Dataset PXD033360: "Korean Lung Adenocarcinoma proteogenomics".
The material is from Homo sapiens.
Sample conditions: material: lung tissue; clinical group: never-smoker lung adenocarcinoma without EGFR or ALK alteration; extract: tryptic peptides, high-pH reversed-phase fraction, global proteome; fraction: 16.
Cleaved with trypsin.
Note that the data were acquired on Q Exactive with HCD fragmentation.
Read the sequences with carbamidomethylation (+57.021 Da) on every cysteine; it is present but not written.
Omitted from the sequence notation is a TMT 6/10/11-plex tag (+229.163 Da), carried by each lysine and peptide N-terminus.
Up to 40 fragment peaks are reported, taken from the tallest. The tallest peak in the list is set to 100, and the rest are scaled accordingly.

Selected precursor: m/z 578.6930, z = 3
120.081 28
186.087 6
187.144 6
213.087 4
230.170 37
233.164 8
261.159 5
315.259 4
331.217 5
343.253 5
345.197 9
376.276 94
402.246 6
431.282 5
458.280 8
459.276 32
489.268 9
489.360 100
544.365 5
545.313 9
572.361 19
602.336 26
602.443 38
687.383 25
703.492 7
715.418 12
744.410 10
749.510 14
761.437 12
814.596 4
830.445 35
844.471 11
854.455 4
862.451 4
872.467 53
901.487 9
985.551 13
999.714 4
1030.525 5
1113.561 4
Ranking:
1) TQIDGQLFLIK	very strong, 99%
Modifications: only the fixed ones
Formula: C75[13C]8H138N16[15N]2O21
Calculated monoisotopic mass: 1733.0493 Da
Error: +4.5 ppm
Explained intensity: 74%
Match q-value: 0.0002
Protein: Conserved oligomeric Golgi complex subunit 3 (COG3, Q96JB2)
Protein positions: 604-614
Measured neutral mass: 1733.057 Da
Explained peaks:
- 120.081: imm F
- 186.087: internal GQ
- 230.170: whole tag
- 233.164: internal LF-CO
- 261.159: internal LF
- 331.217: b1
- 376.276: y1
- 431.282: a2
- 459.276: b2
- 489.360: y2
- 544.365: a3
- 572.361: b3
- 602.443: y3
- 687.383: b4
- 744.410: b5
- 749.510: y4
- 844.471: a6
- 854.455: b6-H2O
- 872.467: b6
- 985.551: b7
Probably mixed in: DLSGLDAETLLK, 3+, precursor 578.34. Ions: b2 458.280, b3 545.313, b4 602.336, y4 703.492, b5 715.418, b6 830.445, b7 901.487, b8 1030.525